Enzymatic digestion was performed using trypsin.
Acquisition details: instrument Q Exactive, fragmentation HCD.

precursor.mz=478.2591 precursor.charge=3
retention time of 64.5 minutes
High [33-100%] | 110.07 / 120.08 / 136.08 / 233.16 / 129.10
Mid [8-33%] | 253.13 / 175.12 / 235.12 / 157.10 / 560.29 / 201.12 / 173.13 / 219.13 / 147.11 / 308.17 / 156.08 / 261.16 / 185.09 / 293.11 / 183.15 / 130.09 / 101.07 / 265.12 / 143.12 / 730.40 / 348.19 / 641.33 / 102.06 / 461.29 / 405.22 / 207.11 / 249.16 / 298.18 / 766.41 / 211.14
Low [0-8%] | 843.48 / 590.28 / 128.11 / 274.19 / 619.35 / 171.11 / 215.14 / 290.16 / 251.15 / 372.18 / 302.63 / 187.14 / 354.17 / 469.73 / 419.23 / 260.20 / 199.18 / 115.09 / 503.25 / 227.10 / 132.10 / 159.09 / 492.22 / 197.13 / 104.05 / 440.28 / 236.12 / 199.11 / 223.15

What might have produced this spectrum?
SPIYELGLGLHPH (firm)

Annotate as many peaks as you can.
102.06 imm(E), 110.07 imm(H), 136.08 imm(Y), 156.08 y1, 157.10 a2, 185.09 b2, 253.13 y2, 298.18 b3, 308.17 int. GLH, 372.18 y3-H2O, 405.22 int. GLHP, 560.29 y5, 590.28 b5, 730.40 y7, 843.48 y8

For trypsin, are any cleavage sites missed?
None present.